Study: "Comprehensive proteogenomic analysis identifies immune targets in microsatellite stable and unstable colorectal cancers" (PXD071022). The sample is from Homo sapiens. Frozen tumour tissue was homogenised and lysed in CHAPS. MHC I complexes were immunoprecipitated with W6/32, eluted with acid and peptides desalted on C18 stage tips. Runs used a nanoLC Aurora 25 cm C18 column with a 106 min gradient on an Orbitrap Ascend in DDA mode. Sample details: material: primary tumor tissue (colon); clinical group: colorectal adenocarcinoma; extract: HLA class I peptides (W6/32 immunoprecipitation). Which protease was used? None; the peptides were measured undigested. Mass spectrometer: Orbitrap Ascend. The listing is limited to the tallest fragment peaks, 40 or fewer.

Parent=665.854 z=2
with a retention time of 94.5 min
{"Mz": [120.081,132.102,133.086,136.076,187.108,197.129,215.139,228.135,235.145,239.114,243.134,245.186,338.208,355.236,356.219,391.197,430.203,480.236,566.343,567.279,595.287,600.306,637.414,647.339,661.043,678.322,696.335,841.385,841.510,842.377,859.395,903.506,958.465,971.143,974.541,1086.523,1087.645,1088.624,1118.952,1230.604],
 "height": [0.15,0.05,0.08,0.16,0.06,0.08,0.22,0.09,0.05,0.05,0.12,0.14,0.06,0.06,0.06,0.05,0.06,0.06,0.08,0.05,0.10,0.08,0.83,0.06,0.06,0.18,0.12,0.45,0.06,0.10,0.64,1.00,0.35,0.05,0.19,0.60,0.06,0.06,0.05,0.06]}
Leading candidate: THENLTYVQLL, confident, 99%
PTMs: none
Share of listed intensity explained: 53%
Cleavages seen: 7 of 10
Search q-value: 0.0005
Protein match: Epiplakin (EPPK1, P58107)
Precursor neutral mass: 1329.693 Da
Residues the ladder does not order: T1-H2, E3-L5
Marked peaks:
132.102,y1
245.186,y2
239.114,b2
595.287,b5
696.335,b6
859.395,b7
430.203,b7^2+
958.465,b8
1086.523,b9
600.306,b10^2+
355.236,y3-H2O
356.219,y3-NH3
678.322,b6-H2O
841.385,b7-H2O
842.377,b7-NH3
197.129,internal LT-H2O
215.139,internal LT
228.135,internal NL
391.197,internal YVQ
136.076,imm Y